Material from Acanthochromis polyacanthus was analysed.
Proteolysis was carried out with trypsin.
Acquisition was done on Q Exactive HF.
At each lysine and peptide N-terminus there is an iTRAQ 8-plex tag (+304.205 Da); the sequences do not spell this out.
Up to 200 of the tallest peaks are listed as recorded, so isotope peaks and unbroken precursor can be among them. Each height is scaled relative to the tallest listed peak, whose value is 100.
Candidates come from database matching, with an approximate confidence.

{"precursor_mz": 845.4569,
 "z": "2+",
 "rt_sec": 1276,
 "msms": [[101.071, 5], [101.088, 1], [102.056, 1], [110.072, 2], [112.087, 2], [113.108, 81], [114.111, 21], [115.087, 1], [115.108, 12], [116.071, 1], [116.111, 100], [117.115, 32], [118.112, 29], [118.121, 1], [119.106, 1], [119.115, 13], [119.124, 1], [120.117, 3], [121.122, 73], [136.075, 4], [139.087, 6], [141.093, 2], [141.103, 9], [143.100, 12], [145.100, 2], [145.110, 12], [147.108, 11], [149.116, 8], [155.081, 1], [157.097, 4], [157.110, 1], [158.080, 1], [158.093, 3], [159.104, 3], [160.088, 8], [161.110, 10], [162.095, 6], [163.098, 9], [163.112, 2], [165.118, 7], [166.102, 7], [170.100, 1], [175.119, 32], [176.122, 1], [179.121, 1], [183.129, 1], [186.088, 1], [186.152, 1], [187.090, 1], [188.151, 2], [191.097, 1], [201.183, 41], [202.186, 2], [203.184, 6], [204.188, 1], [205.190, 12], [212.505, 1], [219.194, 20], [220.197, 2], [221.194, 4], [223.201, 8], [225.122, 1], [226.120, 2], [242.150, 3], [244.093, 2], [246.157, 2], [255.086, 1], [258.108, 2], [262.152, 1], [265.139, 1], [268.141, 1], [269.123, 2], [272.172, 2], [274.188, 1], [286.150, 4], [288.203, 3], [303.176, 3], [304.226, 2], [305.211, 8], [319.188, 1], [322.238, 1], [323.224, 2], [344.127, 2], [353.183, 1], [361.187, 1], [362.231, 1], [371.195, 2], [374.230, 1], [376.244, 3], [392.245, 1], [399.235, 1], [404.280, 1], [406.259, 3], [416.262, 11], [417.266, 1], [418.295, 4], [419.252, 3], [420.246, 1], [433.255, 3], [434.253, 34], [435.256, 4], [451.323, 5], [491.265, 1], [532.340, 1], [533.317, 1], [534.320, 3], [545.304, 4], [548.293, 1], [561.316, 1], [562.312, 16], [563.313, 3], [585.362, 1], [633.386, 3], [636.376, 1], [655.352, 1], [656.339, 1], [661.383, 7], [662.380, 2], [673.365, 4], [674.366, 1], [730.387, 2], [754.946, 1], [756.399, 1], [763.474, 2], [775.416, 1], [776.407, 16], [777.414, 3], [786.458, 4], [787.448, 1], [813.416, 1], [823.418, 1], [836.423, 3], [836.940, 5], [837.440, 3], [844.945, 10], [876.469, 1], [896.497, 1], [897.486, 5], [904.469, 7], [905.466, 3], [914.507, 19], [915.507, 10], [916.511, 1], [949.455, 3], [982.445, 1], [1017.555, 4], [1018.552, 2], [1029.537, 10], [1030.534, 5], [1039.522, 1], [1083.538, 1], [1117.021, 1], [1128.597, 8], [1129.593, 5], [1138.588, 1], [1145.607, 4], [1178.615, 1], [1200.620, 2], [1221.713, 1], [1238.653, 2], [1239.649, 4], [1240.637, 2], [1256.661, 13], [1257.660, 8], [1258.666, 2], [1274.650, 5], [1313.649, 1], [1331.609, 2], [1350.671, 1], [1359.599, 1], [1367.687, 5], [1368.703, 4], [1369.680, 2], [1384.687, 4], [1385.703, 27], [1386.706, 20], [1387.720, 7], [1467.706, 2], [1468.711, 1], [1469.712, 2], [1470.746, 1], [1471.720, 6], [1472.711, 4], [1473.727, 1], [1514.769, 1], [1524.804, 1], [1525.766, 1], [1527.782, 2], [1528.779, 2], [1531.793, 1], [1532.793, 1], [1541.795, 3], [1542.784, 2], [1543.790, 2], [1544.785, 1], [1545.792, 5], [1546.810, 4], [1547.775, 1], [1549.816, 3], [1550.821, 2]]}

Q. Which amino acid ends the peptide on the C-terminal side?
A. Arginine, i.e. R.

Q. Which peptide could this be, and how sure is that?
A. {"EQVDQLQELQR": "99%"}

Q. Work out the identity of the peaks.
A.
Q immonium	101.071
E immonium	102.056
R-NH3 immonium	112.087
tag reporter	113.108
tag reporter	114.111
tag reporter	115.108
tag reporter	116.111
tag reporter	117.115
tag reporter	118.112
tag reporter	118.121
tag reporter	119.106
tag reporter	119.115
tag reporter	120.117
tag reporter	121.122
y1-H2O	157.110
y1-NH3	158.093
y1	175.119
y1 isotope	176.122
y2-NH3	286.150
y2	303.176
whole tag	305.211
internal-LQE-H2O	353.183
internal-LQE	371.195
y3-NH3	399.235
a1	406.259
y3	416.262
y3 isotope	417.266
b1	434.253
b1 isotope	435.256
a2	534.320
y4	545.304
b2	562.312
b2 isotope	563.313
a3	633.386
y5-H2O	655.352
y5-NH3	656.339
b3	661.383
b3 isotope	662.380
y5	673.365
y5 isotope	674.366
b4	776.407
b4 isotope	777.414
y6	786.458
prec-NH3^2	836.940
prec-NH3^2 isotope	837.440
a5	876.469
y7-H2O	896.497
y7-NH3	897.486
b5	904.469
b5 isotope	905.466
y7	914.507
y7 isotope	915.507
y7 2nd isotope	916.511
b6	1017.555
b6 isotope	1018.552
y8	1029.537
y8 isotope	1030.534
y9	1128.597
y9 isotope	1129.593
b7	1145.607
y10-H2O	1238.653
y10-NH3	1239.649
y10	1256.661
y10 isotope	1257.660
y10 2nd isotope	1258.666
b8	1274.650